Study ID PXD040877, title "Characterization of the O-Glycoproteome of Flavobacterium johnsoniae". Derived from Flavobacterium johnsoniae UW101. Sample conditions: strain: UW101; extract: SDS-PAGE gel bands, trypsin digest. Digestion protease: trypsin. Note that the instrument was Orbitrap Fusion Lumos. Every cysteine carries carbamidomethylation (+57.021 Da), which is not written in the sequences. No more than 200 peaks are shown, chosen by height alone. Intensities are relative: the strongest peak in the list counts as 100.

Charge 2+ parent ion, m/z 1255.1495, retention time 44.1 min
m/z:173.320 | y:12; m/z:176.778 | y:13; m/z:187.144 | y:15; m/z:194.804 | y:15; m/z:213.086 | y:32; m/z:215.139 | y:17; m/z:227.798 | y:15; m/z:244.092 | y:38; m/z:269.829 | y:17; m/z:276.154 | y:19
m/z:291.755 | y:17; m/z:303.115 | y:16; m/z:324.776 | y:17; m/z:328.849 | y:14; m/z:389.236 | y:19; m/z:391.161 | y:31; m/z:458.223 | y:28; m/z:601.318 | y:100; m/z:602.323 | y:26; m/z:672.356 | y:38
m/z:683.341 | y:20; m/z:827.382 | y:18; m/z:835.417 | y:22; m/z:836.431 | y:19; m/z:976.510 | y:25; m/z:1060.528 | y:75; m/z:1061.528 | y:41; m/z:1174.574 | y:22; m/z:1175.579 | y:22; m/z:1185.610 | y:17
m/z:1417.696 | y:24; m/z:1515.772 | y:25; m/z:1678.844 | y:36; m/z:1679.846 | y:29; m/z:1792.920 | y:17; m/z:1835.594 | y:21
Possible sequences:
* TLNEFLIYVNKNPQYAPDLEK - very strong, 99%
PTMs: none | Formula: C116H177N27O35 | Bond coverage: 11 of 20 | Protein match: Tetratricopeptide TPR_2 repeat protein (Fjoh_1065, A5FL24) | Position in protein: 277-297 | Species: Flavobacterium johnsoniae | Neutral mass: 2508.284 Da
Peak assignments: 187.144 a2, 213.086 int PD, 215.139 b2, 244.092 int NE, 276.154 y2, 389.236 y3, 391.161 int NEF, 458.223 b4, 601.318 y5, 602.323 y5 iso1, 672.356 y6, 835.417 y7, 976.510 b8-H2O, 1060.528 y9, 1061.528 y9 iso1, 1174.574 y10, 1175.579 y10 iso1, 1515.772 y13, 1678.844 y14, 1679.846 y14 iso1